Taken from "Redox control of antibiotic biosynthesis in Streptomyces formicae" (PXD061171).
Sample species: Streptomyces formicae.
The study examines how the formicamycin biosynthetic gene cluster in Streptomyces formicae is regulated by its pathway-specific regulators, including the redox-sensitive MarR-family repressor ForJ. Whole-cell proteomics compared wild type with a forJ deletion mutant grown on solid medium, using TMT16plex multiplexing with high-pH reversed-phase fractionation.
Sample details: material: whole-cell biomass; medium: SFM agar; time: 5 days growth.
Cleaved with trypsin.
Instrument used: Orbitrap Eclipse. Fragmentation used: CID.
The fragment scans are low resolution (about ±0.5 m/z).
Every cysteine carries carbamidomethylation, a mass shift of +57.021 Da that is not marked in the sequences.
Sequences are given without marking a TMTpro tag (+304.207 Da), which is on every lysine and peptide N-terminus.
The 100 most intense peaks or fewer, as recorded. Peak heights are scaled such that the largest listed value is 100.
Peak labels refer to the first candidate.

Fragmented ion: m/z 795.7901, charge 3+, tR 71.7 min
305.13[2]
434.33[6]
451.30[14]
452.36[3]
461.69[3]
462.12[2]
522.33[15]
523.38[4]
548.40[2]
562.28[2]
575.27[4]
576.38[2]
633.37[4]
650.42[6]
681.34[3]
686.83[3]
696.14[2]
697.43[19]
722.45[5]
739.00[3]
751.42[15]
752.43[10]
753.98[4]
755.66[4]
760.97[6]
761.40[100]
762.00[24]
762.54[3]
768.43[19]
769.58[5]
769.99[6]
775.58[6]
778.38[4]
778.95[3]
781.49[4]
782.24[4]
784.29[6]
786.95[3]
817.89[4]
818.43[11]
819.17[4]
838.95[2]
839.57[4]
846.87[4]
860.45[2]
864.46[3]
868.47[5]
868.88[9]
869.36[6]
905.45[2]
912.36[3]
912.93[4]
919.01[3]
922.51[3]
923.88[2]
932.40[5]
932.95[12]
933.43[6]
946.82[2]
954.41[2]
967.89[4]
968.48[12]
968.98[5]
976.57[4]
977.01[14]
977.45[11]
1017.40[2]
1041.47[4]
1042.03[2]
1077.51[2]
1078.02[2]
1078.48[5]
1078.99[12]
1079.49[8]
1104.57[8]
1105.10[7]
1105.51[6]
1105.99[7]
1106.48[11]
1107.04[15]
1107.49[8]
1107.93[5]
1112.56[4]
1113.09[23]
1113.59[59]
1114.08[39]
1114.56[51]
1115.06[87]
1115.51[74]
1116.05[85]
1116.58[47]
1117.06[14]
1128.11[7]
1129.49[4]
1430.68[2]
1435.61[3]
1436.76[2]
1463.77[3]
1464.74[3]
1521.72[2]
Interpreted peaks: 451.30: y1 +K, 522.33: y2 +A, 650.42: y3 +Q, 751.42: y4 +T, 864.46: y5 +L, 1463.77: y11, 838.95: y13++ +GR, 977.01: y15++ +QF, 562.28: b2 +EQ, 922.51: b5 +FGR, 697.43: b10++, 1521.72: b11 +Q, 761.40: b11++, 818.43: b12++ +L, 868.88: b13++ +T, 932.95: b14++ +Q, 968.48: b15++ +A, 633.37: y3-NH3, 905.45: b5-NH3, 1115.51: b7-NH3, 681.34: a3, 1104.57: a7, 452.36: y1 iso1, 523.38: y2 iso1, 1464.74: y11 iso1
Putative peptide: EQFGRPIGGFQLTQAK (0.99)
Formula: C96[13C]14H175N25[15N]4O29 | Theoretical neutral mass: 2384.3462 Da | Species: Streptomyces formicae | Precursor neutral mass: 2384.348 Da | Order not fixed by the main ion series: G4-R5, P6-F10